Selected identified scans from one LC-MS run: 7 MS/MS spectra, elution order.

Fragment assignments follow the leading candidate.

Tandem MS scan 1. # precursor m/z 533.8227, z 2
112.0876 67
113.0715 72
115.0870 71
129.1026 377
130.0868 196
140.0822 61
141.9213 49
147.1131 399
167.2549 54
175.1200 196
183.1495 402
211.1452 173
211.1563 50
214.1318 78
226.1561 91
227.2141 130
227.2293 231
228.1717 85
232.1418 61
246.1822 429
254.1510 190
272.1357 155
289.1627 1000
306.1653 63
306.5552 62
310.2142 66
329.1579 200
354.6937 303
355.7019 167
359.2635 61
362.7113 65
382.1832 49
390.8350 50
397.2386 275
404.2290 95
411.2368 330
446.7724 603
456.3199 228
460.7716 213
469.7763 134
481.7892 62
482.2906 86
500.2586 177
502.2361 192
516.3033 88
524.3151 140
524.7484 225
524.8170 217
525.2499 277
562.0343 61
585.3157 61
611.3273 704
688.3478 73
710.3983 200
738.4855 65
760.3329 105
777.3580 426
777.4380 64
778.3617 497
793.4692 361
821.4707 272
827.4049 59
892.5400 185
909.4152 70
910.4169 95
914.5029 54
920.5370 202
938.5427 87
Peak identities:
y1+ +K	147.1131
y2+ +V	246.1822
y3+ +I	359.2635
y4+ +P	456.3199
y7+ +GPK	738.4855
b2+ +GR	214.1318
b3+ +D	329.1579
b6+ +GPK	611.3273
b6++	306.1653
b7++ +P	354.6937
b8+ +I	821.4707
b8++	411.2368
b9+ +V	920.5370
b9++	460.7716
y1-H2O+	129.1026
y1-NH3+	130.0868
y2-H2O+	228.1717
a8+	793.4692
a9+	892.5400
parent-H2O++	524.8170
PIV internal	310.2142
imm. R-NH3	112.0876
Ranked matches:
  GRDGPKPIVK (99%)

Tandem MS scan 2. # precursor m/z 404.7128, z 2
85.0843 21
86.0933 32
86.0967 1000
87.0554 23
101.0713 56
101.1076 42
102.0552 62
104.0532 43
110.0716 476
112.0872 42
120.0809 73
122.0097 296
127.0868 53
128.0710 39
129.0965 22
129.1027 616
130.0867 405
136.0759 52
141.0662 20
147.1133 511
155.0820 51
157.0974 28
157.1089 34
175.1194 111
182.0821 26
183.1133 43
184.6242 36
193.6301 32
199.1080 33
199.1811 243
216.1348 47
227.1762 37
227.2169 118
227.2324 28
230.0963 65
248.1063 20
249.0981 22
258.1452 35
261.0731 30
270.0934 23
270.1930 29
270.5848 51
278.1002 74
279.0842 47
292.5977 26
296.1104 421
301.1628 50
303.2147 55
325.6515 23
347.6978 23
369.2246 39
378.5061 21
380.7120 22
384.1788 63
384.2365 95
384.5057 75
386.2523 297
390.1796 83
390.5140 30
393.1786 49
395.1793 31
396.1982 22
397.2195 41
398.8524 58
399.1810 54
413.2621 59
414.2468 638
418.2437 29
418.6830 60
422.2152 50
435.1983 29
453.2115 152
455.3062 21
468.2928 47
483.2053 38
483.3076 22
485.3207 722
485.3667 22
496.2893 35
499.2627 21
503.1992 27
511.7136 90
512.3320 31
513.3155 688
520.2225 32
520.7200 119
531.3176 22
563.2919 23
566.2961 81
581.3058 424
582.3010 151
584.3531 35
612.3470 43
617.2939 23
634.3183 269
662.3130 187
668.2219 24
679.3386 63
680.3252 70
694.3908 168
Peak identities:
y1+ +K	147.1133
y2+ +C[+45.9877]	296.1104
y3+ +V	395.1793
b3+ +RGS	301.1628
b4+ +I	414.2468
b5+ +V	513.3155
b6+ +C[+45.9877]	662.3130
y1-H2O+	129.1027
y1-NH3+	130.0867
y2-H2O+	278.1002
y2-NH3+	279.0842
b4-NH3+	397.2195
b5-NH3+	496.2893
a4+	386.2523
a5+	485.3207
a6+	634.3183
parent-NH3++	396.1982
GSI internal	258.1452
imm. L/I	86.0967
imm. K	101.1076
imm. R-NH3	112.0872
Ranked matches:
  RGSIVC[+45.9877]K (90%)

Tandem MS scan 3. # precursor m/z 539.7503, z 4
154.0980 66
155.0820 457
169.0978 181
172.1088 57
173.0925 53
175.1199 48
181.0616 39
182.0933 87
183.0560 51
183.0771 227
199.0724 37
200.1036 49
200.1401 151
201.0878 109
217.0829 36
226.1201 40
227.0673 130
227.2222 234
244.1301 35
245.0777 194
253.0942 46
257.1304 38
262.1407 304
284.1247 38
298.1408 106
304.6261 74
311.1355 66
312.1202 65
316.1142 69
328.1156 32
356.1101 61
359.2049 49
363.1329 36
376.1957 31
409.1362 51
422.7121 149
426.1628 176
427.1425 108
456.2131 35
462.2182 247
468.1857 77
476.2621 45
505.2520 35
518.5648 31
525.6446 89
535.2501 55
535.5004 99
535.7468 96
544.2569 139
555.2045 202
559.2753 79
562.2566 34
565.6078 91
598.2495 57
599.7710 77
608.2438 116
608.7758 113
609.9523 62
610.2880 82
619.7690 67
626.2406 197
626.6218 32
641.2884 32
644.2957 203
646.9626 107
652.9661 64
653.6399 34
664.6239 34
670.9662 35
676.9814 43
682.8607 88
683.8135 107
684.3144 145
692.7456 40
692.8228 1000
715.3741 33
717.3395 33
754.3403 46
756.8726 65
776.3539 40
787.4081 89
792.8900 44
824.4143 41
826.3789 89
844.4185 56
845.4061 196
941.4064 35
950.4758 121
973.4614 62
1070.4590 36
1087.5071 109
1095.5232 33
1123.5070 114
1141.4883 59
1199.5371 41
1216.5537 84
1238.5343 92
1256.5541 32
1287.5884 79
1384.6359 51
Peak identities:
y2+ +DK	262.1407
y4+ +AE	462.2182
y5+ +P	559.2753
y6+ +R	715.3741
y7+ +E	844.4185
y7++	422.7121
y8+ +E	973.4614
y9+ +N	1087.5071
y9++	544.2569
y10+ +E	1216.5537
y10++	608.7758
y11+ +A	1287.5884
y11++	644.2957
y12+ +P	1384.6359
y12++	692.8228
y13++ +K	756.8726
y16+++ +DEA	609.9523
y17+++ +E	652.9661
b2+ +QA	200.1036
b10++	535.2501
y2-H2O+	244.1301
y9-NH3++	535.7468
y10-H2O++	599.7710
y12-H2O++	683.8135
y12-NH3++	684.3144
b2-H2O+	182.0933
b2-NH3+	183.0771
b3-H2O+	311.1355
b3-NH3+	312.1202
b4-H2O+	426.1628
b4-NH3+	427.1425
b5-H2O+	555.2045
b6-H2O+	626.2406
b7-H2O+	754.3403
a2+	172.1088
parent-NH3++++	535.5004
PA internal	169.0978
AE-CO internal	173.0925
AK internal	200.1401
AE internal	201.0878
ED-CO internal	217.0829
ED-H2O internal	227.0673
ED internal	245.0777
PAE internal	298.1408
AED internal	316.1142
y16+++ isotope	610.2880
Ranked matches:
  QAEDEAKPAENEERPAEDK (99%)

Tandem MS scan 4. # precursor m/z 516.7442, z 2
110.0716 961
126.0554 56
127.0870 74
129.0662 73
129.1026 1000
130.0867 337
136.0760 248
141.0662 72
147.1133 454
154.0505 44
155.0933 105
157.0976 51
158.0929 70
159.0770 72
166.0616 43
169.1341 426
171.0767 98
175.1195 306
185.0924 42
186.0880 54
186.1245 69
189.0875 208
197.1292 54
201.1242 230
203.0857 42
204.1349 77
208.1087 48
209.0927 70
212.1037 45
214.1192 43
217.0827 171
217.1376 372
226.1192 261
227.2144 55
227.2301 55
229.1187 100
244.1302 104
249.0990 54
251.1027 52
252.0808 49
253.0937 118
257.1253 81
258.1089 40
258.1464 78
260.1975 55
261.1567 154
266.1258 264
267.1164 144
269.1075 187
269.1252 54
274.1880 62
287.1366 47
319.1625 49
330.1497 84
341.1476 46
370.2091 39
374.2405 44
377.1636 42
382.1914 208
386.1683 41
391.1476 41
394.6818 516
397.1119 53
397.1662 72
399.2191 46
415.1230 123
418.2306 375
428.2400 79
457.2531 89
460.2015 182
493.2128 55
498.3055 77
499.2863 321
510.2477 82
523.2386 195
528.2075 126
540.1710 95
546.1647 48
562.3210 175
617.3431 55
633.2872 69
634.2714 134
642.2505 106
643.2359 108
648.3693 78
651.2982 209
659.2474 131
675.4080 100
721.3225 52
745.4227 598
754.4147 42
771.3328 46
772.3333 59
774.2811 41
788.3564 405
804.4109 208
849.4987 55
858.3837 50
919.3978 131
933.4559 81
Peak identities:
y1+ +K	147.1133
y2+ +N	261.1567
y3+ +L	374.2405
y4+ +C[+45.9877]	523.2386
y5+ +Q	651.2982
y6+ +H	788.3564
y6++	394.6818
y7+ +M	919.3978
y7++	460.2015
b3+ +IMH	382.1914
b4+ +Q	510.2477
b5+ +C[+45.9877]	659.2474
b6+ +L	772.3333
y1-H2O+	129.1026
y1-NH3+	130.0867
y2-NH3+	244.1302
y5-NH3+	634.2714
y6-NH3+	771.3328
y6-NH3++	386.1683
a2+	217.1376
QC[+45.9877]L internal	391.1476
MHQ internal	397.1662
HQC[+45.9877] internal	415.1230
HQC[+45.9877]L internal	528.2075
MHQC[+45.9877] internal	546.1647
imm. H	110.0716
Ranked matches:
  IMHQC[+45.9877]LNK (90%)

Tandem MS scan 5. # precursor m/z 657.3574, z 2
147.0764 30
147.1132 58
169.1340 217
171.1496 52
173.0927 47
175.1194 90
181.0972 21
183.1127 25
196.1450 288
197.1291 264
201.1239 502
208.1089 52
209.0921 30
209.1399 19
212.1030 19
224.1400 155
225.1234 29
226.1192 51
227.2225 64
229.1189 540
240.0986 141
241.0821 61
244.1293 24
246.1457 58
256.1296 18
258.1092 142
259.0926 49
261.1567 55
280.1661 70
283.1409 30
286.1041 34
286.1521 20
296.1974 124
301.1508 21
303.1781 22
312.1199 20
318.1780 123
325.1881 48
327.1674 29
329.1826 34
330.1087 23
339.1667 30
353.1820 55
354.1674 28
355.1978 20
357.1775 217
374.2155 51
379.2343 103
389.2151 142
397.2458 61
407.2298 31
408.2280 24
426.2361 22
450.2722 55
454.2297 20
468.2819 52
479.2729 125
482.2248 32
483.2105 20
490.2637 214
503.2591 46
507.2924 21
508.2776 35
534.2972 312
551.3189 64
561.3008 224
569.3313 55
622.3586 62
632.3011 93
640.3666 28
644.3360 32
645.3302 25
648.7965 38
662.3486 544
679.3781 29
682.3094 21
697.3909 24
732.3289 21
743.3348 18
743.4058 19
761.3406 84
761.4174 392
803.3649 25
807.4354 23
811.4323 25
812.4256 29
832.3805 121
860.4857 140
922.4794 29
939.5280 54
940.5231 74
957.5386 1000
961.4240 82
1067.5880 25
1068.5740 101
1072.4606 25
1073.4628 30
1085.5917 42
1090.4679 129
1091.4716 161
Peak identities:
y1+ +K	147.1132
y2+ +N	261.1567
y3+ +G	318.1780
y4+ +A	389.2151
y5+ +T	490.2637
y6+ +A	561.3008
y7+ +T	662.3486
y8+ +V	761.4174
y9+ +V	860.4857
y10+ +P	957.5386
y10++	479.2729
y11+ +Q	1085.5917
b2+ +VE	229.1189
b3+ +Q	357.1775
b4+ +P	454.2297
y2-NH3+	244.1293
y3-NH3+	301.1508
y7-H2O+	644.3360
y8-H2O+	743.4058
y10-H2O+	939.5280
y11-H2O+	1067.5880
y11-NH3+	1068.5740
y11-H2O++	534.2972
b3-H2O+	339.1667
a2+	201.1239
a3+	329.1826
a4+	426.2361
PV-CO internal	169.1340
TA internal	173.0927
PV internal	197.1291
QP internal	226.1192
EQ-H2O internal	240.0986
EQ internal	258.1092
PVV internal	296.1974
QPV internal	325.1881
PVVT internal	397.2458
PVVTA internal	468.2819
PVVTAT internal	569.3313
Ranked matches:
  VEQPVVTATAGNK (99%)

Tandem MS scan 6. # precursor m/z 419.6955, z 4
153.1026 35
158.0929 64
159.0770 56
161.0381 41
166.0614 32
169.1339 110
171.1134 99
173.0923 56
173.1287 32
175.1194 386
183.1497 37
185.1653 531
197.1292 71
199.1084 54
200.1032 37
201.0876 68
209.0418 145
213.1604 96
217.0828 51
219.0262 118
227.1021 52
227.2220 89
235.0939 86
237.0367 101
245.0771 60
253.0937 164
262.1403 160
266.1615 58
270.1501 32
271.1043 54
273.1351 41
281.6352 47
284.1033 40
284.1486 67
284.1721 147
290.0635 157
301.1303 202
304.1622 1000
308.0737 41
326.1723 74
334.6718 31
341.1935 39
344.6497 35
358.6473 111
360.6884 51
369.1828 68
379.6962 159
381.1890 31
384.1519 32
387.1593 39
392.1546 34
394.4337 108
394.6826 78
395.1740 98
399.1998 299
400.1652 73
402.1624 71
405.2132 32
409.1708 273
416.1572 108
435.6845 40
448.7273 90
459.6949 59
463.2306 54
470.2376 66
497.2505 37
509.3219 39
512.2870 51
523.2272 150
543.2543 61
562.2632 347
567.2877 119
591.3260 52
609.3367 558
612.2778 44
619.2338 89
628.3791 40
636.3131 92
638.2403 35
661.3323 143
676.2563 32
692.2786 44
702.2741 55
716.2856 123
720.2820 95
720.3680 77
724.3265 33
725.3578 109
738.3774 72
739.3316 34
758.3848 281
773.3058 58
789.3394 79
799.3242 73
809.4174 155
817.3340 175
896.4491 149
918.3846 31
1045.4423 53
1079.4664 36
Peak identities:
y2+ +DK	262.1403
y3+ +H	399.1998
y3++	200.1032
y4+ +Y	562.2632
y4++	281.6352
y5+ +V	661.3323
y6+ +P	758.3848
y6++	379.6962
y12++	739.3316
y13++++ +P	394.4337
b2+ +TP	199.1084
b5++ +SRP	270.1501
b6++ +E	334.6718
b7+ +C[+45.9877]	817.3340
b7++	409.1708
b8+ +T	918.3846
b8++	459.6949
y3-H2O+	381.1890
b7-H2O+	799.3242
b7-H2O++	400.1652
a2+	171.1134
a7+	789.3394
PSR internal	341.1935
YHD internal	416.1572
SRPE internal	470.2376
PVYH internal	497.2505
PSRPE internal	567.2877
PVYHD internal	612.2778
PSRPEC[+45.9877] internal	716.2856
y13++++ isotope	394.6826
Ranked matches:
  TPSRPEC[+45.9877]TPVYHDK (90%)

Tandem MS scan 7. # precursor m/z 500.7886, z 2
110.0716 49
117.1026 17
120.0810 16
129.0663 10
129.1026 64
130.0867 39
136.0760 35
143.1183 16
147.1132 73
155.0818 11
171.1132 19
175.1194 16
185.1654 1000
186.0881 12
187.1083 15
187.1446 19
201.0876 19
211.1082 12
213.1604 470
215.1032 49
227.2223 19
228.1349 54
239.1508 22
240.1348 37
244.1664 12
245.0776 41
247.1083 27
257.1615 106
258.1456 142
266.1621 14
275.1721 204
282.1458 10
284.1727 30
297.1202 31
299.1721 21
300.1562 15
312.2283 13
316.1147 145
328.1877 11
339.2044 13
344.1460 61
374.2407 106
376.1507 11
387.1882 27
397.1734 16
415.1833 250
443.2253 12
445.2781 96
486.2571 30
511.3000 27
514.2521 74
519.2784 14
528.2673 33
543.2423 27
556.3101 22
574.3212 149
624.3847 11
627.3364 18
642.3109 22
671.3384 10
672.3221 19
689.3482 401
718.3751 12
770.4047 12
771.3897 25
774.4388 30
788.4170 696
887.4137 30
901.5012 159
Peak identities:
y1+ +K	147.1132
y2+ +Q	275.1721
y3+ +V	374.2407
y4+ +A	445.2781
y5+ +E	574.3212
y6+ +D	689.3482
y7+ +V	788.4170
y8+ +L	901.5012
b2+ +VL	213.1604
b3+ +V	312.2283
b6+ +DEA	627.3364
y1-H2O+	129.1026
y1-NH3+	130.0867
y2-H2O+	257.1615
y2-NH3+	258.1456
y5-H2O+	556.3101
y6-H2O+	671.3384
y6-NH3+	672.3221
y7-H2O+	770.4047
y7-NH3+	771.3897
a2+	185.1654
AV-CO internal	143.1183
AV internal	171.1132
VD-CO internal	187.1083
EA internal	201.0876
VD internal	215.1032
VQ internal	228.1349
DE internal	245.0776
EAV-H2O internal	282.1458
AVQ internal	299.1721
EAV internal	300.1562
DEA internal	316.1147
LVD internal	328.1877
VDE internal	344.1460
VDEA internal	415.1833
Ranked matches:
  VLVDEAVQK (99%)

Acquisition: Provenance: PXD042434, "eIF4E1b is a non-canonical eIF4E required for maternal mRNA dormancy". Sample organism: Danio rerio. Proteins were subjected to digestion with trypsin. Fragment ions were generated by HCD.